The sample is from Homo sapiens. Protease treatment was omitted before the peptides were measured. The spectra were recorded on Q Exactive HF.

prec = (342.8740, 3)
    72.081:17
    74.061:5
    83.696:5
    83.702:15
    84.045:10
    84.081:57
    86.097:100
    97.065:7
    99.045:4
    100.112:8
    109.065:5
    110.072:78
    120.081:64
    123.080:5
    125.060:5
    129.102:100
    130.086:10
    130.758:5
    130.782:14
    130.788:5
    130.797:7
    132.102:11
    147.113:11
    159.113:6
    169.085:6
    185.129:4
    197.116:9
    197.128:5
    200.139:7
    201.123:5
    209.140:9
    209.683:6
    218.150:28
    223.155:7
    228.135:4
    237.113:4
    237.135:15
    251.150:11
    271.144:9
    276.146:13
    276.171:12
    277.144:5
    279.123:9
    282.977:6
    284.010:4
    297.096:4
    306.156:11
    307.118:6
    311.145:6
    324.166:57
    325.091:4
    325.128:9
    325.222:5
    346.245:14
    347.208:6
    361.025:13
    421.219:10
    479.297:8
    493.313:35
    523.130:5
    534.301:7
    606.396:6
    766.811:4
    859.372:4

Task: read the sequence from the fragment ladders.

The precursor at m/z 342.8740 with charge 3+ has a neutral mass of 1025.600 Da.

y ladder as read from the C-terminus, with water plus a proton (19.018) as the base:
y1 147.113: +128.095 = K
y2 218.150: +71.037 = A
y3 346.245: +128.095 = K
y4 493.313: +147.068 = F
y5 606.396: +113.083 = L/I
Last y ion to whole peptide (MH+): 420.21 = a gap that this step does not resolve

b ladder from the N-terminus, baseline proton = 1.007:
b2 237.135: +236.128 = a gap that could be H + V
b3 324.166: +87.031 = S
b4 421.219: +97.053 = P
b5 534.301: +113.082 = L/I

Putting the steps together: (236.128 Da)SPLFKAK. This is not a full sequence. Leu and Ile weigh the same, so both are written L.

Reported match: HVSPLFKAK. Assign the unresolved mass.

- HV: calculated 236.127, observed 236.128
Calculated mass 1025.602 Da; observed 1025.600 Da.

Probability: 0.99
Explained peaks: y1 +K at 147.113; y1++ at 74.061; y2 +A at 218.150; y3 +K at 346.245; y4 +F at 493.313; y5 +L at 606.396; b2 +HV at 237.135; b3 +S at 324.166; b4 +P at 421.219; b5 +L at 534.301; y1-H2O at 129.102; y1-NH3 at 130.086; y2-H2O at 200.139; y2-NH3 at 201.123; b3-H2O at 306.156; a2 at 209.140; int(FK) at 276.171; int(FKA) at 347.208; V immonium at 72.081; K-NH3 immonium at 84.081; L/I immonium at 86.097; H immonium at 110.072; F immonium at 120.081